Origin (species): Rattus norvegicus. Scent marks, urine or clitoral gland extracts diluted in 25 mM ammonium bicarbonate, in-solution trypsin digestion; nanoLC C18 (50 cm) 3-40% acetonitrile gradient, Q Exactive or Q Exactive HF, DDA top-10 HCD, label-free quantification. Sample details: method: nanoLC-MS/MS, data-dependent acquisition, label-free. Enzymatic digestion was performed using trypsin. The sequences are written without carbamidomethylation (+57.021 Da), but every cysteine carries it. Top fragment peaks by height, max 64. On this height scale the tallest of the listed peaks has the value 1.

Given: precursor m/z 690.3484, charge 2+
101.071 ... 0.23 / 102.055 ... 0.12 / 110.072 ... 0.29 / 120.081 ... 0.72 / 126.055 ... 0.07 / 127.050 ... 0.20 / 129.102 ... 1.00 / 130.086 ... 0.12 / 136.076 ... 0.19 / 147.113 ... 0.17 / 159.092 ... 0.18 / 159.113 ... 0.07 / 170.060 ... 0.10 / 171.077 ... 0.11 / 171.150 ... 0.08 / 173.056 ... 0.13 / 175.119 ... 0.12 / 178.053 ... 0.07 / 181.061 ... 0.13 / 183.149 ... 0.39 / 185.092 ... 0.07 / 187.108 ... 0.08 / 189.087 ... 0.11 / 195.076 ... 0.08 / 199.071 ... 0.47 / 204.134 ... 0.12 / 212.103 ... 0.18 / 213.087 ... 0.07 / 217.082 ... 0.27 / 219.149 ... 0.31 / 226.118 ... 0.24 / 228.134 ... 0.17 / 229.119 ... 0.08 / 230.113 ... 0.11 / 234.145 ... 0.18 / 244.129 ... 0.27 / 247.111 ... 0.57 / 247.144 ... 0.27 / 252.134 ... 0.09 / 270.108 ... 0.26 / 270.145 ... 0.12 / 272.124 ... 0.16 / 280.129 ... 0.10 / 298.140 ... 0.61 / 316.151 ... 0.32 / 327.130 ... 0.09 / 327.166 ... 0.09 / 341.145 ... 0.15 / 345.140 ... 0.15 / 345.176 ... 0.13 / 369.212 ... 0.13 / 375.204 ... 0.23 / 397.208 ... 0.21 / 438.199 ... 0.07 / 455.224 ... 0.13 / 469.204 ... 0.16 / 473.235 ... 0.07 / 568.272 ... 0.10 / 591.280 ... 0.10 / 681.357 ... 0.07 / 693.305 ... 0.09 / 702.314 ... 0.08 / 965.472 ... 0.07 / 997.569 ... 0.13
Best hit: ESVVFVQTDKPM
Probability correct: 99%
Next best: -
Modifications: none; Calculated mass: 1378.6803 Da; Precursor error: +1.4 ppm; Share of listed intensity explained: 39%; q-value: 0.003; Specificity: one end was not made by the enzyme; Stretches of unproven order: E1-S2, F5-Q7, T8-D9, P11-M12
Fragment ions: 101.071 [Q immonium]; 102.055 [a1]; 120.081 [F immonium]; 189.087 [a2]; 199.071 [b2-H2O]; 217.082 [b2]; 247.111 [y2]; 298.140 [b3-H2O]; 316.151 [b3]; 327.130 [int QTD-H2O]; 327.166 [int TDK-H2O]; 345.140 [int QTD]; 345.176 [int TDK]; 375.204 [y3]; 397.208 [b4-H2O]; 473.235 [int QTDK]; 591.280 [y5]; 702.314 [y6-NH3]; 965.472 [y8]